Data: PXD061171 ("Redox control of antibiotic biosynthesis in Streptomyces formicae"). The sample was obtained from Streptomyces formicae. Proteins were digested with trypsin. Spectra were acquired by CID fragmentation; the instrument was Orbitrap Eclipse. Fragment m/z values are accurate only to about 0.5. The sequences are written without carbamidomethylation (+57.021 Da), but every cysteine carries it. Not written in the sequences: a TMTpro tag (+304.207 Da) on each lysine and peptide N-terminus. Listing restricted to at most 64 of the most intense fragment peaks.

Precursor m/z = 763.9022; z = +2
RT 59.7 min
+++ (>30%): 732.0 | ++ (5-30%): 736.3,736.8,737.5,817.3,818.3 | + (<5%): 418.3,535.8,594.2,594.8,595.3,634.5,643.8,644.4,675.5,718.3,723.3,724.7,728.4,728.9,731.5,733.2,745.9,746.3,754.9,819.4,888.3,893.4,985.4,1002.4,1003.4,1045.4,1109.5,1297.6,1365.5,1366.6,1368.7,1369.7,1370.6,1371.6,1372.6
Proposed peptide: LSEAM(ox)GCVALR - good, 90%
Mods: oxidation on M5; Calculated mass: 1525.7917 Da; Precursor mass error: -1.2 ppm; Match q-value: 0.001; Precursor neutral mass: 1525.790 Da; Residues the ladder does not order: S2-M5, G6-R11
Matched peaks: 675.5: y(6), 754.9: p-H2O^2+, 1109.5: y(10)